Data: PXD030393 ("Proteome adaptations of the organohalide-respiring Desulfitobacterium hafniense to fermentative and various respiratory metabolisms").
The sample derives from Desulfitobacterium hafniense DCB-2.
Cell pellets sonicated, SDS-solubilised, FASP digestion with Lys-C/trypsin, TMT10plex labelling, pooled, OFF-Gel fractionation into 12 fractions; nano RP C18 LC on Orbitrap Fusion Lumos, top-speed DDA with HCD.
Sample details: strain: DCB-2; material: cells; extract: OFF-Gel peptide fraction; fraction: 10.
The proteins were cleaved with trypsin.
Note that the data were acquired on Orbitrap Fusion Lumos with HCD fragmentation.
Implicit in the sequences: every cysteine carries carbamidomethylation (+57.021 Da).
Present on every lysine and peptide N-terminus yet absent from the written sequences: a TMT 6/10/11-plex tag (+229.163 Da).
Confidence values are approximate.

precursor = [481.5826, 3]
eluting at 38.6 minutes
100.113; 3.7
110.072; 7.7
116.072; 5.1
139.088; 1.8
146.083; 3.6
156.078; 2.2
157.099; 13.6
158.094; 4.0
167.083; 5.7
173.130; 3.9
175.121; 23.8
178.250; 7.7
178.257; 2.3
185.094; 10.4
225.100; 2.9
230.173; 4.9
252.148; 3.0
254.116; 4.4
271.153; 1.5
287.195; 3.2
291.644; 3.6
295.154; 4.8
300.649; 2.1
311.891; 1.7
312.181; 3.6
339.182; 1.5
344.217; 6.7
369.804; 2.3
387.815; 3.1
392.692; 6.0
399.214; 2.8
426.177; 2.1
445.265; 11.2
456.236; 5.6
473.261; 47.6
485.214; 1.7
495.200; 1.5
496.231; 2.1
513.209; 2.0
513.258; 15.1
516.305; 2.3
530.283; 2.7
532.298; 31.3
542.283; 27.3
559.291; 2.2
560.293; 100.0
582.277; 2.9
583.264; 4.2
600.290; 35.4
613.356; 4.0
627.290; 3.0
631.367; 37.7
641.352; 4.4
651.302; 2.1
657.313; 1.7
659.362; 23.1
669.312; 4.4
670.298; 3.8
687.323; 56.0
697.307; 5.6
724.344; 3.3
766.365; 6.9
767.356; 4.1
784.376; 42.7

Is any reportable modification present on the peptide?
Yes. Modification entry: deamidation on Q3.

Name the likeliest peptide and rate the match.
GGQ[Deamidated]SVPSSGGSHR
Chance of being right: 99%

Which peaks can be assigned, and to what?
110.07 -> immonium H, 157.10 -> internal PS-CO, 158.09 -> y(1)-NH3+, 167.08 -> internal PS-H2O, 175.12 -> y(1)+, 185.09 -> internal PS, 225.10 -> internal SH, 230.17 -> tag ion, 287.20 -> b(1)+, 291.64 -> y(6)-H2O++, 295.15 -> y(2)-NH3+, 300.65 -> y(6)++, 312.18 -> y(2)+, 344.22 -> b(2)+, 392.69 -> y(8)++, 399.21 -> y(3)+, 445.27 -> a(3)+, 456.24 -> y(4)+, 473.26 -> b(3)+, 496.23 -> y(5)-NH3+, 513.26 -> y(5)+, 532.30 -> a(4)+, 542.28 -> b(4)-H2O+, 560.29 -> b(4)+, 582.28 -> y(6)-H2O+, 583.26 -> y(6)-NH3+, 600.29 -> y(6)+, 631.37 -> a(5)+, 641.35 -> b(5)-H2O+, 659.36 -> b(5)+, 669.31 -> y(7)-H2O+, 670.30 -> y(7)-NH3+, 687.32 -> y(7)+, 766.37 -> y(8)-H2O+, 767.36 -> y(8)-NH3+, 784.38 -> y(8)+

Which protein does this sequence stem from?
Peptidase U62 modulator of DNA gyrase (Dhaf_4088, B8FT81), residues 470 to 482.